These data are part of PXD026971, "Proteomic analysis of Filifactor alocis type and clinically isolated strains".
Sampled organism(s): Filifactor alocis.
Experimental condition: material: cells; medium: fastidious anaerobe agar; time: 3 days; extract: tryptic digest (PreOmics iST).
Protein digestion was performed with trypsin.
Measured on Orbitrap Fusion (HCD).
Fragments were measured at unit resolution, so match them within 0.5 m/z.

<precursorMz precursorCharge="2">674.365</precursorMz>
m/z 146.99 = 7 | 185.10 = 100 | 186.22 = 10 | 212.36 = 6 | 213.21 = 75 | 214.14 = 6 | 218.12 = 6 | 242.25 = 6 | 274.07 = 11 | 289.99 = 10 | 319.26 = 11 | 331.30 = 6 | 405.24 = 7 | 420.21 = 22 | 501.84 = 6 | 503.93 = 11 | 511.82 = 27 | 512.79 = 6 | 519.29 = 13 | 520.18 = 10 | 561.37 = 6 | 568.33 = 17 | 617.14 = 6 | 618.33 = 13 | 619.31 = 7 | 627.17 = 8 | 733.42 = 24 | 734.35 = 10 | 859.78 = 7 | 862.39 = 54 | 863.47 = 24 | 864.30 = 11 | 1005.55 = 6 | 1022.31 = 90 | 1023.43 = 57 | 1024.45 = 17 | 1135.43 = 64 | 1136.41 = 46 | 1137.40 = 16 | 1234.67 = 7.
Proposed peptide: IVIC(cam)EDVVTTAK (prob. 99%)
PTMs: carbamidomethylation on C4
Chemical formula: C58H102N14O20S
Calculated monoisotopic mass: 1346.7116 Da
Cleavages seen: 11 of 11
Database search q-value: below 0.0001
Species: Filifactor alocis
Stretches of unproven order: none
Assignments: 185.10 -> a_2, 1022.31 -> y_9, 213.21 -> b_2, 1135.43 -> y_10, 1023.43 -> y_9 13C, 862.39 -> y_8, 1136.41 -> y_10 13C, 511.82 -> y_9^2, 863.47 -> y_8 13C, 733.42 -> y_7, 420.21 -> y_4, 568.33 -> y_10^2, 618.33 -> y_6, 519.29 -> y_5, 319.26 -> y_3, 734.35 -> y_7 13C, 146.99 -> y_1, 619.31 -> y_6 13C, 1234.67 -> y_11, 1005.55 -> y_9-NH3, 218.12 -> y_2